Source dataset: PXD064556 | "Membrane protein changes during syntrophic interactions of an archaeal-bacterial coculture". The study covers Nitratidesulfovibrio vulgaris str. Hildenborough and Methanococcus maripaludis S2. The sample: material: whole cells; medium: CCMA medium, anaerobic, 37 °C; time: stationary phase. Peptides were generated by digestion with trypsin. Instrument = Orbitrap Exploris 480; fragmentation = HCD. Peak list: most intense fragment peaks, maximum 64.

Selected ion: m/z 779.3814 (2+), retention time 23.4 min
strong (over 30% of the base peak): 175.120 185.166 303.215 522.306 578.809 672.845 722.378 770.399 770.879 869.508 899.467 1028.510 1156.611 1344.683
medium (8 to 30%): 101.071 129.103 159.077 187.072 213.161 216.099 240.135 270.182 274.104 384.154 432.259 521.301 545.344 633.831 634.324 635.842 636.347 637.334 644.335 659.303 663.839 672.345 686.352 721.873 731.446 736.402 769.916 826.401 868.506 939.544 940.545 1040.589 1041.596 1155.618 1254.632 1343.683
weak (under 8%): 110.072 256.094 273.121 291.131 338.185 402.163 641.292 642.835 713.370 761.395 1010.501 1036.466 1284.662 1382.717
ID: DASQKEYVDALYR 99%
Modifications: none
Chemical formula: C68H104N18O24
Precursor error: +0.7 ppm
Intensity explained: 46%
Protein's organism: Nitratidesulfovibrio vulgaris
Neutral mass: 1556.748 Da
Residues the ladder does not order: A10-L11
Ion assignments: Q immonium (101.071), a2 (159.077), y1 (175.120), b2 (187.072), internal-SQ (216.099), b3-H2O (256.094), b3 (274.104), y2 (338.185), b4-H2O (384.154), b4 (402.163), y4 (522.306), y9++ (578.809), y10-H2O++ (633.831), y10-NH3++ (634.324), y5 (637.334), b6-H2O (641.292), y10++ (642.835), b6 (659.303), y11++ (686.352), y12++ (721.873), y6 (736.402), p-NH3++ (770.879), y7 (899.467), y8-H2O (1010.501), y8 (1028.510), b9 (1036.466), y9 (1156.611), y10 (1284.662)